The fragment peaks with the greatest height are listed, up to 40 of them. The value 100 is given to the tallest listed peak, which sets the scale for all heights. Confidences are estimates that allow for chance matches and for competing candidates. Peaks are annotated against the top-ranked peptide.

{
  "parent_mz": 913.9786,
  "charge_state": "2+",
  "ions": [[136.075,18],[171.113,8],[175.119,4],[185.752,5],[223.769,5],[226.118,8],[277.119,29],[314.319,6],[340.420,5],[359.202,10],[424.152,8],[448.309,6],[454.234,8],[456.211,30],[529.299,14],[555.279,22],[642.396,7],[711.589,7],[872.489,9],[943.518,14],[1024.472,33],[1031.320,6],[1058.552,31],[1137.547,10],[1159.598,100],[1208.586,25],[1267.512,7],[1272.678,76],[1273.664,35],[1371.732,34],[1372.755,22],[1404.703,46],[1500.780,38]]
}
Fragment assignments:
| m/z | ion |
|---|---|
| 175.119 | y1 +R |
| 359.202 | y3 +SP |
| 529.299 | y5 +AV |
| 642.396 | y6 +I |
| 872.489 | y8 +TE |
| 943.518 | y9 +A |
| 1058.552 | y10 +D |
| 1159.598 | y11 +T |
| 1272.678 | y12 +I |
| 1371.732 | y13 +V |
| 1500.780 | y14 +E |
| 456.211 | b4 |
| 555.279 | b5 +V |
| 171.113 | a2 |
| 226.118 | int(PQ) |
Candidates:
* TPQEVITDATEIAVSPR	very high, 99%
Mods: none
Chemical formula: C78H131N21O29
Theoretical neutral mass: 1825.9422 Da
Intensity explained: 59%
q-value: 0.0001
Residues whose order the peaks leave open: T1-Q3, T10-E11, A13-V14, S15-P16

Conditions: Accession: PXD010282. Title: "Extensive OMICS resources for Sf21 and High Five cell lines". The study covers Spodoptera frugiperda and Trichoplusia ni. Recorded for this sample: strain: High Five; material: cells; extract: tryptic peptides, high pH reversed-phase prefractionated; method: MaxQuant Andromeda peak list, HCD FTMS. For digestion, trypsin was used. These are deconvoluted peaks, so an ion of higher charge, the precursor included, can appear at its 1+ m/z.